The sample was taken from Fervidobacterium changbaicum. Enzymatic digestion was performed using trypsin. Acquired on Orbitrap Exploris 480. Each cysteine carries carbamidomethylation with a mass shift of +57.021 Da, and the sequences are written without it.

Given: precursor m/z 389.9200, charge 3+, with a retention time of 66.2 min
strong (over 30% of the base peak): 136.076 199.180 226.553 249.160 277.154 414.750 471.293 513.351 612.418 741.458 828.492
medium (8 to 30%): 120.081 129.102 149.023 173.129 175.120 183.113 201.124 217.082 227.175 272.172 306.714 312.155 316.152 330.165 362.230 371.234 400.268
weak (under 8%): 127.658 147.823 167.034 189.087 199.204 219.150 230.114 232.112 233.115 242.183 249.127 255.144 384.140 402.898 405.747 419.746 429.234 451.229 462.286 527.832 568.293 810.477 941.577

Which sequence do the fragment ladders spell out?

For the precursor at m/z 389.9200 in charge state 3+, the neutral mass is 1166.738 Da.

The y ladder begins at 19.018 (water plus a proton) and is read from the C-terminus:
y1 175.120: +156.102 = R
y2 272.172: +97.052 = P
y3 400.268: +128.096 = K
y4 513.351: +113.083 = L/I
y5 612.418: +99.067 = V
y6 741.458: +129.040 = E
y7 828.492: +87.034 = S
y8 941.577: +113.085 = L/I
The last y ion falls 226.17 short of MH+, which corresponds to a gap consistent with L/I + L/I

Result: {226.17}LSEVLKPR, incomplete where a mass is shown. Each L may be isoleucine.

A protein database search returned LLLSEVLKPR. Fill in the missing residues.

226.17 Da is LL, whose residues add up to 226.168.
Its calculated mass is 1166.739 Da, and the precursor gives 1166.738.

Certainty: almost certain, 99%
Peak assignments: 173.13 = internal LS-28; 175.12 = y1; 183.11 = internal LS-18; 189.09 = internal SE-28; 199.18 = a2; 201.12 = internal LS; 217.08 = internal SE; 227.18 = b2; 255.14 = y2-17; 272.17 = y2; 306.71 = y5(2+); 312.16 = internal LSE-18; 316.15 = internal SEV; 330.17 = internal LSE; 362.23 = y6-18(2+); 371.23 = y6(2+); 400.27 = y3; 405.75 = y7-18(2+); 414.75 = y7(2+); 429.23 = internal LSEV; 462.29 = y8-18(2+); 471.29 = y8(2+); 513.35 = y4; 527.83 = y9(2+); 612.42 = y5; 741.46 = y6; 810.48 = y7-18; 828.49 = y7; 941.58 = y8